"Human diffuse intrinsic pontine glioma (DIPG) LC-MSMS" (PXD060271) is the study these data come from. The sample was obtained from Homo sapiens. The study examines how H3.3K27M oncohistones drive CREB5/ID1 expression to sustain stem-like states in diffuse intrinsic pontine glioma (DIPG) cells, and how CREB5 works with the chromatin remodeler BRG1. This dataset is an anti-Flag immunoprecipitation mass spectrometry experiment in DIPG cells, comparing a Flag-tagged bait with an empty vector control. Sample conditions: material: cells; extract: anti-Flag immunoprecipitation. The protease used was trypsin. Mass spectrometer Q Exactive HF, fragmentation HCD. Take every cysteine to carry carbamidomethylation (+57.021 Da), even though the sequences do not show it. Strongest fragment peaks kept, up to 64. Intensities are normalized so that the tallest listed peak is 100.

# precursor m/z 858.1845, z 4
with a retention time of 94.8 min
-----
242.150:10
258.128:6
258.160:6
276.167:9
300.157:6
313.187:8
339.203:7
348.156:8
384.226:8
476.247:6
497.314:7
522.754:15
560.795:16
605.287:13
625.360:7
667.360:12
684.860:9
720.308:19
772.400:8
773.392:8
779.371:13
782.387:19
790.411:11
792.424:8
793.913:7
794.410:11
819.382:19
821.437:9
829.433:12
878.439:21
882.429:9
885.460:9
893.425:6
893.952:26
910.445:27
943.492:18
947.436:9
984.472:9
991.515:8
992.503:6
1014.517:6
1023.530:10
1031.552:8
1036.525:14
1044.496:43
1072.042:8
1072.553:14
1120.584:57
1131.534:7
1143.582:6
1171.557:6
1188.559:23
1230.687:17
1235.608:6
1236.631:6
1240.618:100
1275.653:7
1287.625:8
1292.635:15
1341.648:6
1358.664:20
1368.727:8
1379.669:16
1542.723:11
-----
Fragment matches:
y2	276.167
y4	476.247
y5	605.287
y6	720.308
y7	819.382
y8	947.436
y9	1044.496
y9++	522.754
y10	1143.582
y11	1240.618
y12	1368.727
y12++	684.860
y14++	793.913
y15++	829.433
y16++	893.952
y17++	943.492
y18++	1036.525
y19++	1072.042
b3	313.187
b4	384.226
b5	497.314
b6	625.360
b9	984.472
b10	1131.534
b11	1188.559
b12	1287.625
b13	1358.664
y2-H2O	258.160
b13-NH3	1341.648
LQ internal	242.150
VEA internal	300.157
EAF internal	348.156
y14++ M+1	794.410
y19++ M+1	1072.553
Candidate peptides:
  LAQALQEDDFGVAWVEAFAKPVPQVDEAETR - 99%
PTMs: none | Molecular formula: C154H233N39O50 | Theoretical neutral mass: 3428.6888 Da | Mass error: +5.8 ppm | Cleavages seen: 23 of 30 | Protein: Something about silencing protein 10 (UTP3, Q9NQZ2) | Species: Homo sapiens | Observed mass: 3428.709 Da